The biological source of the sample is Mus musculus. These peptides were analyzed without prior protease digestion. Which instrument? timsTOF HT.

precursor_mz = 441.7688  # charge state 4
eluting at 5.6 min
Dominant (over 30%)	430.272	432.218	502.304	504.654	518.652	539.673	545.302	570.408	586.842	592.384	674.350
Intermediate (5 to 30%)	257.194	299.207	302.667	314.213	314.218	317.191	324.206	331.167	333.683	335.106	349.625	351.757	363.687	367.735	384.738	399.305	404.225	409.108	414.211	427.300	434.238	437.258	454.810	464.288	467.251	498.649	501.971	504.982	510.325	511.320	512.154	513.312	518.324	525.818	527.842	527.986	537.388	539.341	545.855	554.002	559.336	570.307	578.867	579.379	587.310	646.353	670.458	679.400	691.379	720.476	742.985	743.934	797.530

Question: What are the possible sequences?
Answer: SSRTLEKNKKKGKIF
ID confidence: 0.99
Close rivals: n/a

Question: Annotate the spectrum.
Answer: 299.21 = int. GKI; 314.22 = int. KKG; 331.17 = b3; 404.23 = a4; 414.21 = b4-H2O; 427.30 = int. KGKI; 432.22 = b4; 437.26 = prec-H2O(4+); 464.29 = y4; 545.30 = b5; 545.86 = y9(2+); 586.84 = b10(2+); 592.38 = y5; 646.35 = a6; 674.35 = b6; 679.40 = b12(2+); 720.48 = y6